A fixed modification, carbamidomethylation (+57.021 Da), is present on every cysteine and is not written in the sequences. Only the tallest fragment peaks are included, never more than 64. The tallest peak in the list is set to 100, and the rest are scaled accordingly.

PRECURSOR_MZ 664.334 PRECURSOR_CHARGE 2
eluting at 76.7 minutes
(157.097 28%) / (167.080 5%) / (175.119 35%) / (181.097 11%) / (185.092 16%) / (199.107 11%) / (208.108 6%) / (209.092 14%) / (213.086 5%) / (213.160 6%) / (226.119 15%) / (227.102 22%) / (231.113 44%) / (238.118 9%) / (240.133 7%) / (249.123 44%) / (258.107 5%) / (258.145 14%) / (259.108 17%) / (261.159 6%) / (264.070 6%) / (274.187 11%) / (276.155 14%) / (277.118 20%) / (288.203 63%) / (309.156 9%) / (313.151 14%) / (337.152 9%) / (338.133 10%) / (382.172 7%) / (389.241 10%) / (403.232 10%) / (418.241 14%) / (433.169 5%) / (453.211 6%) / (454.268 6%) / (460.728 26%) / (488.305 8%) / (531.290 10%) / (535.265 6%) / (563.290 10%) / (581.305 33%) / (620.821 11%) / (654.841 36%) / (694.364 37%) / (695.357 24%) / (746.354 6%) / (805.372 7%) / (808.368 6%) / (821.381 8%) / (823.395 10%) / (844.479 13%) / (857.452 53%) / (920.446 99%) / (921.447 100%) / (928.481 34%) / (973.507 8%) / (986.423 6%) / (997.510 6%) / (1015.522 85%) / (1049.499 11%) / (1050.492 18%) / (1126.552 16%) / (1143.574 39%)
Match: SPQSAYLYGSVR
Conf.: 0.99
Source protein: Flagellar L-ring protein (flgH, O67609); Protein positions: 45-56; Taxon: Aquifex aeolicus; Observed mass: 1326.653 Da
Peak assignments: 175.119 = y1, 274.187 = y2, 418.241 = y4, 581.305 = y5, 857.452 = y7, 928.481 = y8, 1015.522 = y9, 1143.574 = y10, 620.821 = y11^2, 185.092 = b2, 313.151 = b3, 563.290 = y5-H2O, 997.510 = y9-H2O, 1126.552 = y10-NH3, 167.080 = b2-H2O, 382.172 = b4-H2O, 453.211 = b5-H2O, 157.097 = a2
Looks chimeric with: EFEPEYQEVR [z=2] - 277.118 = b2, 403.232 = y3, 531.290 = y4, 823.395 = y6, 920.446 = y7

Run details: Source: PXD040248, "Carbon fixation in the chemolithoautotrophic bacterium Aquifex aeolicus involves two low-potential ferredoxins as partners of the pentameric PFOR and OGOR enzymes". Organism: Aquifex aeolicus. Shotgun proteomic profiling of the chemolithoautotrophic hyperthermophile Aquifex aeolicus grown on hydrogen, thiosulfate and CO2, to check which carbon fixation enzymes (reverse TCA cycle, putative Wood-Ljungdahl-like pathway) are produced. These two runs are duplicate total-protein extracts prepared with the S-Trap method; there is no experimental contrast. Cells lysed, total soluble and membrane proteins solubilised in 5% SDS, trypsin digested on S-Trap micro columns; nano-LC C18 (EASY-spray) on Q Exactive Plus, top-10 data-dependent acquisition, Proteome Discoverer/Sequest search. Recorded for this sample: strain: VF5; material: cells; medium: SME mineral medium with thiosulfate under H2/CO2; time: late exponential phase; extract: total protein extract (5% SDS), S-Trap digestion. The protease used was trypsin. Fragmentation technique: HCD.